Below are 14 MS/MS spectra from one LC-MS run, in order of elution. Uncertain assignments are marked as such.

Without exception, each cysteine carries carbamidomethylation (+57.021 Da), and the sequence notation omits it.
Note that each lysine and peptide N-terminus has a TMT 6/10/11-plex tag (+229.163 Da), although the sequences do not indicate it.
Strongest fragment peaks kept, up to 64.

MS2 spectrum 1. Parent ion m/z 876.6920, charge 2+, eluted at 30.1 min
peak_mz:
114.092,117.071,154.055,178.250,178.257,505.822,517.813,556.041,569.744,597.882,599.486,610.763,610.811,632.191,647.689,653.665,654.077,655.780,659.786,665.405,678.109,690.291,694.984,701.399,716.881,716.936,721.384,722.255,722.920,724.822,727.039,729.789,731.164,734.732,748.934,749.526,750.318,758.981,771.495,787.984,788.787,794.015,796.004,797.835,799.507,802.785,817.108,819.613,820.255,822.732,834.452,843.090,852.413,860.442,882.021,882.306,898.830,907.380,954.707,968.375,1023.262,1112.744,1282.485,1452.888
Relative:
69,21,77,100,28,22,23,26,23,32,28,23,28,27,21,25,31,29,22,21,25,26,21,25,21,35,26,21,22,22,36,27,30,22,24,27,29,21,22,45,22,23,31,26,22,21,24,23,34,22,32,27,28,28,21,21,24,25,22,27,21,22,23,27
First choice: unassigned
Neutral mass: 1751.369 Da

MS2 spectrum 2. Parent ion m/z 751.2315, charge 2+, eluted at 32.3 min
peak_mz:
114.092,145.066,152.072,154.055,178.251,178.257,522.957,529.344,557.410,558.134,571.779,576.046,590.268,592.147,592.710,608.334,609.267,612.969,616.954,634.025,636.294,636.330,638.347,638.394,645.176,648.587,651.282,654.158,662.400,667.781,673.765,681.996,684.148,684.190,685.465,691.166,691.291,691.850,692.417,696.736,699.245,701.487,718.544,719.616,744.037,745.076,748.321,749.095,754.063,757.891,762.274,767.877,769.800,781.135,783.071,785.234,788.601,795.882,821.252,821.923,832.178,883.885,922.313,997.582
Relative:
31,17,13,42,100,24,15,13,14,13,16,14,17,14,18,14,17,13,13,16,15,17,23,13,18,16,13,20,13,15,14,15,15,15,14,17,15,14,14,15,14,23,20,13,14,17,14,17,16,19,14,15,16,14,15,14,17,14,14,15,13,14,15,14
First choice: none found
Neutral mass: 1500.448 Da

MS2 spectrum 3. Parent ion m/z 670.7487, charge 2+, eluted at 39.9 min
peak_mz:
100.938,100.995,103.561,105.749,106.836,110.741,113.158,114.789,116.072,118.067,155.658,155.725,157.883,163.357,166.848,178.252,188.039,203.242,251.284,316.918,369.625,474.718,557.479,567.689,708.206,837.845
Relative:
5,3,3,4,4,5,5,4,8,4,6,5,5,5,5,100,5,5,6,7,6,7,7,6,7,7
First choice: no reliable match
Neutral mass: 1339.483 Da

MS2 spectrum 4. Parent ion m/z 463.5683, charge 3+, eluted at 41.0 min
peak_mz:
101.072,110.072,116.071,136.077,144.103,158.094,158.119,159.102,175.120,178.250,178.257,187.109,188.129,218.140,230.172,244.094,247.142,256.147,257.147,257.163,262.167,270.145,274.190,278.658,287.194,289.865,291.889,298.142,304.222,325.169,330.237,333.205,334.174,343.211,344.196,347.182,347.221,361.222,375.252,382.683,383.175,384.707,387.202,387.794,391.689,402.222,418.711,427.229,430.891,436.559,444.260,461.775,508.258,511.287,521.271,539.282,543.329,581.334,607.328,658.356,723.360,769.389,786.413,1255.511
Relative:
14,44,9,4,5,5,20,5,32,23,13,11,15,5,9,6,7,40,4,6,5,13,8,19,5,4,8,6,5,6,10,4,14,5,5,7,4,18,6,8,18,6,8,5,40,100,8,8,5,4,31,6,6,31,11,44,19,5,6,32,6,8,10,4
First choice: none found
Neutral mass: 1387.683 Da

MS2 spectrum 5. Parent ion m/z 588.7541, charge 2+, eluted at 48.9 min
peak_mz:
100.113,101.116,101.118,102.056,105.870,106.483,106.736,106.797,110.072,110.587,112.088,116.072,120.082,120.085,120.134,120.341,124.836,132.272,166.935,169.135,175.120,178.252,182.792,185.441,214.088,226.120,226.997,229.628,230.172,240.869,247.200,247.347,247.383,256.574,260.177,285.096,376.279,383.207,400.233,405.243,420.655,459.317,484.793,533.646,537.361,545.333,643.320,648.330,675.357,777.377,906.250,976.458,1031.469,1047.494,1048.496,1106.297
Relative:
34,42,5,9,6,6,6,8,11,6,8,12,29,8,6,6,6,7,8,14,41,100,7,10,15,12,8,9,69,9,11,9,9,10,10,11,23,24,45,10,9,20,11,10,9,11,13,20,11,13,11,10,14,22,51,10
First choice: none found
Neutral mass: 1175.494 Da

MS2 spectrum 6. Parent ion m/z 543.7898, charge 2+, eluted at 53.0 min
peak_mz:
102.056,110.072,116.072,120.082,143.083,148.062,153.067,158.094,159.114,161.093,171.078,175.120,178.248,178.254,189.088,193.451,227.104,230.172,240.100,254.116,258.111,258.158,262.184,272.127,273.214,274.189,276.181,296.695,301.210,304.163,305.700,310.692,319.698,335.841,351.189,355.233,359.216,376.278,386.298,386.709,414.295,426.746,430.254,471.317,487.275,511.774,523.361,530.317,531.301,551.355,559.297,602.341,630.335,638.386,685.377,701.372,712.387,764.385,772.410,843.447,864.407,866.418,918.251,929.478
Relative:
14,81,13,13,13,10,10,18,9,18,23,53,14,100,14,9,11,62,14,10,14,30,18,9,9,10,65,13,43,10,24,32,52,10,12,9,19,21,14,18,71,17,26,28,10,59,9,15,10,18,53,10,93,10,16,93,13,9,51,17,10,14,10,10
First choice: AIHSVDSE
Est. probability: 60%
Neutral mass: 1085.565 Da
Fragment assignments:
y1 148.062
b1 301.210
b2 414.295
b3 551.355
b4 638.386
b4^2 319.698
b6^2 426.746
b4-H2O^2 310.692
a1 273.214
a2 386.298
a3 523.361
E immonium 102.056
H immonium 110.072
intact tag 230.172

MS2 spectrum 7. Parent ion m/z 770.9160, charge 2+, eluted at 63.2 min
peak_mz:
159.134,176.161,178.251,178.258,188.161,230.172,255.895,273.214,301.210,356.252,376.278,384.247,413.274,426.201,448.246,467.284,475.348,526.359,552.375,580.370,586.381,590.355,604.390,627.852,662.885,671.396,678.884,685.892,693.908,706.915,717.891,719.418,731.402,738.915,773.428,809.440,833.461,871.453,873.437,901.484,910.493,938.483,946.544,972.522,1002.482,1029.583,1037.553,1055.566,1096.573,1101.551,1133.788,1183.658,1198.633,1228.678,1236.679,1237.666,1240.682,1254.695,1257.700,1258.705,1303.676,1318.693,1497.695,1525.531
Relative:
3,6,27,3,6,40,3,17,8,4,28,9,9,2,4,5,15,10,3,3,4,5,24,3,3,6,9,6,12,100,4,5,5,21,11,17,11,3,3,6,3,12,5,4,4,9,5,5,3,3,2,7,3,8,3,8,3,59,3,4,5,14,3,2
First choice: no confident match
Neutral mass: 1539.817 Da

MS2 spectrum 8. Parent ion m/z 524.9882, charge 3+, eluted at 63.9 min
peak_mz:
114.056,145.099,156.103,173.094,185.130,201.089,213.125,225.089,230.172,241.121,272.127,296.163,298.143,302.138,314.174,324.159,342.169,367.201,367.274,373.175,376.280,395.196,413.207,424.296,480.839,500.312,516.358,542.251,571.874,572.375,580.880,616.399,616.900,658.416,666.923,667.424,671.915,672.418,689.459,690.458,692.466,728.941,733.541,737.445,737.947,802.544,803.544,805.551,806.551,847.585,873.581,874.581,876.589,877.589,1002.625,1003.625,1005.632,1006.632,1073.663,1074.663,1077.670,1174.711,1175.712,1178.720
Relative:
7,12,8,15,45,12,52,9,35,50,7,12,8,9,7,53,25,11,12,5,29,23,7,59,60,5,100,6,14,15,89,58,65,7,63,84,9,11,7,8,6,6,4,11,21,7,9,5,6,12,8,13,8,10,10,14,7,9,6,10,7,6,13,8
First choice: unknown
Neutral mass: 1571.943 Da

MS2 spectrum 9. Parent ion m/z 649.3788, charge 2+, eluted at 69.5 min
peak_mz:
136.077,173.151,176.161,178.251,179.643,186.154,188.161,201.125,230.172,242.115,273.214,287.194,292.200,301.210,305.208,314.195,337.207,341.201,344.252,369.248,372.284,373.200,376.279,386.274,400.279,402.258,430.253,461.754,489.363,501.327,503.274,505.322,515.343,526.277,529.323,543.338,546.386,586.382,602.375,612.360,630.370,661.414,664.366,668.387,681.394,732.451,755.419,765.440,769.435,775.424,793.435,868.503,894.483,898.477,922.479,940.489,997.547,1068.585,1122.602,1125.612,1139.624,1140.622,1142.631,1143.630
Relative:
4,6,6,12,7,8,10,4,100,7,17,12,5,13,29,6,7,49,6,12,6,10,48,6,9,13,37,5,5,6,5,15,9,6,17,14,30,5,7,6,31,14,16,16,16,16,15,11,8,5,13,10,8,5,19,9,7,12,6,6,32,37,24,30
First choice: AELSYEK
Est. probability: 90%
Mass error: +7.6 ppm
Matched intensity: 44%
Neutral mass: 1296.743 Da
Fragment assignments:
y1 376.279
y2 505.322
y3 668.387
y4 755.419
y5 868.503
y6 997.547
b1 301.210
b2 430.253
b3 543.338
b4 630.370
b5 793.435
b6 922.479
b4-H2O 612.360
b5-H2O 775.424
a1 273.214
a2 402.258
a3 515.343
a4 602.375
a5 765.440
a6 894.483
Y immonium 136.077
intact tag 230.172

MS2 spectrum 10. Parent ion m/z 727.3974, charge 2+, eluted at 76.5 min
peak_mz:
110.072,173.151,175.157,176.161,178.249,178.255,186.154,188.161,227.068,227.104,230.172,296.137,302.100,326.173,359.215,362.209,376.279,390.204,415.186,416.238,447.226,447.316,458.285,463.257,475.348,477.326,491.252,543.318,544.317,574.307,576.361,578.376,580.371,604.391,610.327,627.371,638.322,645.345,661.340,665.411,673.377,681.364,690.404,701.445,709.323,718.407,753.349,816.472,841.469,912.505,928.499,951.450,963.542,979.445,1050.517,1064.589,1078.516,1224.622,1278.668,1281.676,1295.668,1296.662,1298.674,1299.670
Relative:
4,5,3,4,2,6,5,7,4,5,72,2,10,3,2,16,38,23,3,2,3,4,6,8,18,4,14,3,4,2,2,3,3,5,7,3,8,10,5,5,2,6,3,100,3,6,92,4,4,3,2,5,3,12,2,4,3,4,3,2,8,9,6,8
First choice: unassigned
Neutral mass: 1452.780 Da

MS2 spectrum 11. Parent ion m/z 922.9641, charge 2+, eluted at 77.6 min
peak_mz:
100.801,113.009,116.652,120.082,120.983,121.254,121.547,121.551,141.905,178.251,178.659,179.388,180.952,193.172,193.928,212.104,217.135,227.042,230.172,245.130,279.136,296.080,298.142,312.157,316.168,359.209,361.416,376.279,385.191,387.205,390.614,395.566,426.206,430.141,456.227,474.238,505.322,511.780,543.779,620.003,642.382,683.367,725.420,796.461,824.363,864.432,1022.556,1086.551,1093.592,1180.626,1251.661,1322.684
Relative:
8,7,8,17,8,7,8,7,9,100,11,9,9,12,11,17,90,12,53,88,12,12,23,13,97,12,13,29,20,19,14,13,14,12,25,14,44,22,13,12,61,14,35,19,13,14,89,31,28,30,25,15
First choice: no confident match
Neutral mass: 1843.914 Da

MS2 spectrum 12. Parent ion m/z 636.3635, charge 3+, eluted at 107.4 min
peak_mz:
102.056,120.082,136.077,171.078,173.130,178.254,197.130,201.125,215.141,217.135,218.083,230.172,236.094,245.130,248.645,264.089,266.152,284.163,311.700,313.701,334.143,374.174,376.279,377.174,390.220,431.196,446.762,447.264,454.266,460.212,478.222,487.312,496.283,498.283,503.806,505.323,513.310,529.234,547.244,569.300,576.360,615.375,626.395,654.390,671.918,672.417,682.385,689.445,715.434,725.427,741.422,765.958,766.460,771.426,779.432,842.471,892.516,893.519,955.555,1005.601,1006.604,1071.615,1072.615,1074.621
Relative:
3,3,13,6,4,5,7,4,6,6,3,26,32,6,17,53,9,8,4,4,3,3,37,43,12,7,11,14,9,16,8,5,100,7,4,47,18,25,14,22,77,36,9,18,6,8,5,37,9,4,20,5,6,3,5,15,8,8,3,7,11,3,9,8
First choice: no confident match
Neutral mass: 1906.069 Da

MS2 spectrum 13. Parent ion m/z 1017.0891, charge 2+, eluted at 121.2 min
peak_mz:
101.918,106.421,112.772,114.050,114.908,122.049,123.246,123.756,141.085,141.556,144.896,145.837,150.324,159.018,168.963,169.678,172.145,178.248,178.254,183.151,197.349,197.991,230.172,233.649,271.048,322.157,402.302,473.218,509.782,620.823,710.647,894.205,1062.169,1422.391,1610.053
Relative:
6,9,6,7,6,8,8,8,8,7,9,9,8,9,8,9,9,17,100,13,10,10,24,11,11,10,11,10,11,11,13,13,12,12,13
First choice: no confident match
Neutral mass: 2032.164 Da

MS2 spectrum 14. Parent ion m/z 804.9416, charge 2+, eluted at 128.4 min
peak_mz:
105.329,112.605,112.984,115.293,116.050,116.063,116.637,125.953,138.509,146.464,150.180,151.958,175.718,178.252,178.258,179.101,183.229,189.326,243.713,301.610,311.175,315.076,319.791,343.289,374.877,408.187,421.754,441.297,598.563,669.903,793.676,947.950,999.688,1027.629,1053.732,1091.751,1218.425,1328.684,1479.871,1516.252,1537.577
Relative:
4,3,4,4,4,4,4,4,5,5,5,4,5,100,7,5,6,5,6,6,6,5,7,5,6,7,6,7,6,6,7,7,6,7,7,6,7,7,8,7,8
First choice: no confident match
Neutral mass: 1607.869 Da

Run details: The sample under study is from Desulfitobacterium hafniense DCB-2. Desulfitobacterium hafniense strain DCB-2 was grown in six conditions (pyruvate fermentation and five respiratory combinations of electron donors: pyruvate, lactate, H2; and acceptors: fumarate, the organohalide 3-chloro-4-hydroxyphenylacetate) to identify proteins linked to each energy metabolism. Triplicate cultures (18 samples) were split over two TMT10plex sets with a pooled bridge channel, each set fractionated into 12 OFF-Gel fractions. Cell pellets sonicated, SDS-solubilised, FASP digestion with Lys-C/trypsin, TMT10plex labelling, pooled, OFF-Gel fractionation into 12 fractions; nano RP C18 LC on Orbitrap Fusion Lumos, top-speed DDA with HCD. Recorded for this sample: strain: DCB-2; material: cells; extract: OFF-Gel peptide fraction; fraction: 02. Cleaved with trypsin. Peptides were fragmented with HCD and the spectra were recorded on Orbitrap Fusion Lumos.